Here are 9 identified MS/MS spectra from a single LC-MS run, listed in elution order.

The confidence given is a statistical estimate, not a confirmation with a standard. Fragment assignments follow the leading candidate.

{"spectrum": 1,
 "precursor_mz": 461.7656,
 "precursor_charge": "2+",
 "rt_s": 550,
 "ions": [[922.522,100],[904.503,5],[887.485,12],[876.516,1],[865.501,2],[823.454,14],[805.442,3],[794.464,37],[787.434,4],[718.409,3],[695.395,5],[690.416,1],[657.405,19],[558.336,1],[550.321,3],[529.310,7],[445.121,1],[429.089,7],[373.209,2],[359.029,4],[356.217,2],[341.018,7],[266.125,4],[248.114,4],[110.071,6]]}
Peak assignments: 110.071 is immonium H, 248.114 is b(3)-18, 266.125 is b(3), 373.209 is y(4), 529.310 is y(5), 550.321 is b(5), 657.405 is y(6), 690.416 is a(7), 718.409 is b(7), 787.434 is b(8)-18, 794.464 is y(7), 805.442 is b(8), 865.501 is y(8), 922.522 is p
Leading candidate: GAHKRPASV
Assignment confidence: very high
Protein match: Interferon regulatory factor 2-binding protein 2 (IRF2BP2, Q7Z5L9)
Taxon: Homo sapiens
Order taken from the database: P6-A7

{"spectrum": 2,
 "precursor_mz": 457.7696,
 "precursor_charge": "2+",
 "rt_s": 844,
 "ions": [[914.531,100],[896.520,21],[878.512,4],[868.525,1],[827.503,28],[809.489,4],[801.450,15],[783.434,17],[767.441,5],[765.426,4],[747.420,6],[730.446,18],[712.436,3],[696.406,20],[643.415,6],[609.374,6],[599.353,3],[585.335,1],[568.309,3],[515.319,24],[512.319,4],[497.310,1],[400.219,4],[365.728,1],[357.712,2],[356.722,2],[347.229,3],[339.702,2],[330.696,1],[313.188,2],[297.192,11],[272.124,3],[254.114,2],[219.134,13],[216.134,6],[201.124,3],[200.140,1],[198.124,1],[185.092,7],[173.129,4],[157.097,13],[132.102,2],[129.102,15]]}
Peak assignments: 132.102 is y(1), 157.097 is a(2), 185.092 is b(2), 198.124 is SK-18 internal, 200.140 is AK internal, 201.124 is y(2)-18, 216.134 is SK internal, 219.134 is y(2), 254.114 is b(3)-18, 272.124 is b(3), 297.192 is KPA internal, 313.188 is PSK internal, 339.702 is b(7)-18^2+, 347.229 is y(3), 356.722 is y(7)-18^2+, 365.728 is y(7)^2+, 400.219 is b(4), 497.310 is y(5)-18, 515.319 is y(5), 568.309 is b(6), 609.374 is PSKPAK internal, 643.415 is y(6), 696.406 is b(7), 712.436 is y(7)-18, 730.446 is y(7), 765.426 is b(8)-18, 783.434 is b(8), 809.489 is y(8)-18, 827.503 is y(8), 914.531 is p
Leading candidate: SPSKPAKSL
Assignment confidence: very high
Protein match: Vacuolar fusion protein CCZ1 homolog (CCZ1, P86791)
Taxon: Homo sapiens
Order taken from the database: P5-A6

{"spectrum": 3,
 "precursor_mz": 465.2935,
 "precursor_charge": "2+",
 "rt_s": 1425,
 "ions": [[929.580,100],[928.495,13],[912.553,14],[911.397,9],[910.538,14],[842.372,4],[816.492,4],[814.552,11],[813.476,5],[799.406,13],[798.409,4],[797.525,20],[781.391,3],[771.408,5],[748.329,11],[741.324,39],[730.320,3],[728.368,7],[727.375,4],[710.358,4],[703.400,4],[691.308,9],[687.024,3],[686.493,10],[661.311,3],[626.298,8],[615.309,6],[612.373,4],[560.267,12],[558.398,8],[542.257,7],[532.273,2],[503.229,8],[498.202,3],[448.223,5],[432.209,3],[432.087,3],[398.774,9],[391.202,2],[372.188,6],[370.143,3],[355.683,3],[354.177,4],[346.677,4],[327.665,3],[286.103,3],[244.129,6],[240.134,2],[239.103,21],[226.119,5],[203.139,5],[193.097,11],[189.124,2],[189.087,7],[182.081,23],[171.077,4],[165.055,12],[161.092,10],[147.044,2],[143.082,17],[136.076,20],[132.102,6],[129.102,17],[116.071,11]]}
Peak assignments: 132.102 is y(1), 189.124 is y(2), 354.177 is b(3)-18, 372.188 is b(3), 558.398 is y(5), 686.493 is y(6), 797.525 is y(7)-17, 814.552 is y(7), 929.580 is p
Leading candidate: DQKKKLGL
Assignment confidence: high
Protein match: Unconventional myosin-VIIa (MYO7A, Q13402)
Taxon: Homo sapiens
Order taken from the database: K4-L6
Likely interfering peptide: STDKQMGY (2+, m/z 465.21): 182.081 is y(1), 189.087 is b(2), 239.103 is y(2), 370.143 is y(3), 432.209 is b(4), 498.202 is y(4), 560.267 is b(5), 626.298 is y(5), 691.308 is b(6), 741.324 is y(6), 748.329 is b(7), 842.372 is y(7)

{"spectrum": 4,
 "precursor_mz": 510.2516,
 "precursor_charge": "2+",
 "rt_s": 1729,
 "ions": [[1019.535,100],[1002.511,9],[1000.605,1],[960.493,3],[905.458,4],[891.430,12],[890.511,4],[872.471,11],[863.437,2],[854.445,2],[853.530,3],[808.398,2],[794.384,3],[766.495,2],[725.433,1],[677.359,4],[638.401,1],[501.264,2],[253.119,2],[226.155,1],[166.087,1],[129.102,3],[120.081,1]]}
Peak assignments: 677.359 is y(6), 808.398 is y(7), 905.458 is y(8)
Leading candidate: NPMTNRSTV
Assignment confidence: high
Protein match: Sulfotransferase 1C2 (SULT1C2, O00338)
Taxon: Homo sapiens
Order taken from the database: T4-V9

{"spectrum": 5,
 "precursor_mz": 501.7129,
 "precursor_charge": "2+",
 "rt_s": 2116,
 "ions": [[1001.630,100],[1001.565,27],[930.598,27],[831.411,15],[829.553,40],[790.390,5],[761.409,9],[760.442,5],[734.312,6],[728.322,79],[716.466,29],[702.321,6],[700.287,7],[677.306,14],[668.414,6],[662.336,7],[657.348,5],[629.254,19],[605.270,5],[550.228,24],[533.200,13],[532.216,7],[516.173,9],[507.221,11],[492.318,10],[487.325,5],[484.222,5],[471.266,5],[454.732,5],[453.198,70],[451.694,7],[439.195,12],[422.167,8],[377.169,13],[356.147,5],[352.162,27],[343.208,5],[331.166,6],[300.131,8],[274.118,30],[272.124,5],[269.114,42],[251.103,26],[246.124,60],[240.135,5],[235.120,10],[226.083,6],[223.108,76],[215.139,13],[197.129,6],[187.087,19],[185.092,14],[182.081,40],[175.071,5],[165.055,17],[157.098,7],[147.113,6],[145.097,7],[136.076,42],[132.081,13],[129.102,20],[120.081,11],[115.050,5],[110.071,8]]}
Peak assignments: 136.076 is immonium Y, 182.081 is y(1), 223.108 is a(2), 251.103 is b(2), 269.114 is y(2), 272.124 is PSS internal, 300.131 is GNQ internal, 356.147 is y(3), 422.167 is b(4), 453.198 is y(4), 532.216 is b(5)-18, 533.200 is b(5)-17, 550.228 is b(5), 734.312 is b(7)
Leading candidate: SYGNQPSSY
Assignment confidence: very high
Protein match: RNA-binding protein 14 (RBM14, Q96PK6)
Taxon: Homo sapiens
Order taken from the database: S1-Y2, G3-N4

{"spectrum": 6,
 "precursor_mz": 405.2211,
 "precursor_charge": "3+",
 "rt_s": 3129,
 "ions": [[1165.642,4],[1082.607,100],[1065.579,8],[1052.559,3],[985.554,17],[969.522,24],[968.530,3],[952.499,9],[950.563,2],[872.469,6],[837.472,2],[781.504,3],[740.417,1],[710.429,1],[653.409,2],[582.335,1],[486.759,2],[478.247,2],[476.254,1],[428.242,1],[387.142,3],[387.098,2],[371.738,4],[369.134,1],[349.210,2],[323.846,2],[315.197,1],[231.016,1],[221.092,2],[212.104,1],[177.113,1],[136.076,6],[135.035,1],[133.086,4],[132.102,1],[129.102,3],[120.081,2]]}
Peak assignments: 132.102 is y(1), 212.104 is PN internal, 371.738 is y(6)^2+, 476.254 is b(8)-17^2+, 968.530 is y(8)-17, 985.554 is y(8), 1065.579 is y(9)-17, 1082.607 is y(9)
Leading candidate: MPNEARLRNL
Assignment confidence: high
Protein match: DNA-directed RNA polymerase II subunit RPB2 (POLR2B, P30876)
Taxon: Homo sapiens
Order taken from the database: N3-E4, A5-N9

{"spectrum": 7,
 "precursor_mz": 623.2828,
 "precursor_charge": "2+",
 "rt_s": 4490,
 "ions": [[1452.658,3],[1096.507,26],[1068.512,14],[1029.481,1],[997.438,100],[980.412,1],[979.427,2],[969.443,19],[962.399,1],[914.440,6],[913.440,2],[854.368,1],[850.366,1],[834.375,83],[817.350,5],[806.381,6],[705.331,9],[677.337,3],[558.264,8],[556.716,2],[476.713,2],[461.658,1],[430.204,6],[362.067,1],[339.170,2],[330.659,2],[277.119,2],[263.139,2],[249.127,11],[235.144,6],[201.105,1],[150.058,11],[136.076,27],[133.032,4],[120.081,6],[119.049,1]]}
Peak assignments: 120.081 is immonium F, 136.076 is immonium Y, 150.058 is y(1), 235.144 is YV-28 internal, 249.127 is y(2), 263.139 is YV internal, 277.119 is FE internal, 430.204 is b(4), 558.264 is b(5), 677.337 is a(6), 705.331 is b(6), 806.381 is a(7), 817.350 is b(7)-17, 834.375 is b(7), 969.443 is a(8), 979.427 is b(8)-18, 980.412 is b(8)-17, 997.438 is b(8), 1068.512 is a(9), 1096.507 is b(9)
Leading candidate: SRADQFEYVM
Assignment confidence: very high
Protein match: DNA-directed RNA polymerases I, II, and III subunit RPABC3 (POLR2H, P52434)
Taxon: Homo sapiens
Order taken from the database: S1-D4

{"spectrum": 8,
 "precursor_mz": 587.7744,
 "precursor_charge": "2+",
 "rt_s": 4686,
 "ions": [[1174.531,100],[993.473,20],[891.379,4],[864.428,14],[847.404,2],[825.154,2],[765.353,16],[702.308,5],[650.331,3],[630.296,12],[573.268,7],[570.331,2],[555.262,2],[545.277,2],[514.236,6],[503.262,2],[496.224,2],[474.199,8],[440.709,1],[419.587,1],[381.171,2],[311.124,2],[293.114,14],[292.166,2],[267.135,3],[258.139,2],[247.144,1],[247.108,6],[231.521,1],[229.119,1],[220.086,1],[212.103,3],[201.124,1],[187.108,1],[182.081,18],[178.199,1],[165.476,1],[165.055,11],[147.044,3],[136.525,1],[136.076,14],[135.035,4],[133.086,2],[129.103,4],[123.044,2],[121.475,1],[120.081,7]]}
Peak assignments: 120.081 is immonium F, 136.076 is immonium Y, 182.081 is y(1), 292.166 is b(2), 293.114 is y(2)-18, 311.124 is y(2), 474.199 is PNFD internal, 503.262 is b(4), 573.268 is PNFDV internal, 650.331 is b(5), 702.308 is PNFDVE internal, 765.353 is b(6), 847.404 is b(7)-17, 864.428 is b(7), 993.473 is b(8)
Leading candidate: KYPNFDVEY
Assignment confidence: very high
Protein match: Protein virilizer homolog (VIRMA, Q69YN4)
Taxon: Homo sapiens
Order taken from the database: K1-Y2, P3-N4

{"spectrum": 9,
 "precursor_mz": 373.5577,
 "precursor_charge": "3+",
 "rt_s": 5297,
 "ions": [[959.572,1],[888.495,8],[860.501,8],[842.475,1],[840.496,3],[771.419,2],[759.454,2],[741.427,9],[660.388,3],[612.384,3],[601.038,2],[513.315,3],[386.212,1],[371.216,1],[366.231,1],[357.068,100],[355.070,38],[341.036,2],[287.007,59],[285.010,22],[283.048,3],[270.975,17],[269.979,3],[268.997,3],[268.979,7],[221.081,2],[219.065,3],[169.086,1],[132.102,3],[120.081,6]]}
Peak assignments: 120.081 is immonium F, 132.102 is y(1), 371.216 is b(6)^2+, 513.315 is b(4), 612.384 is b(5), 741.427 is b(6), 860.501 is a(7), 888.495 is b(7)
Leading candidate: KRLDVEFVL
Assignment confidence: high
Protein match: Cytochrome b5 reductase 4 (CYB5R4, Q7L1T6)
Taxon: Homo sapiens
Order taken from the database: K1-D4

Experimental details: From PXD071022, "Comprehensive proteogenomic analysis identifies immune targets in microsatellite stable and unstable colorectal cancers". The sample comes from Homo sapiens. Sample conditions: material: primary tumor tissue (colon); clinical group: colorectal adenocarcinoma; extract: HLA class I peptides (W6/32 immunoprecipitation). The peptides were measured without protease digestion. MS used: Orbitrap Ascend.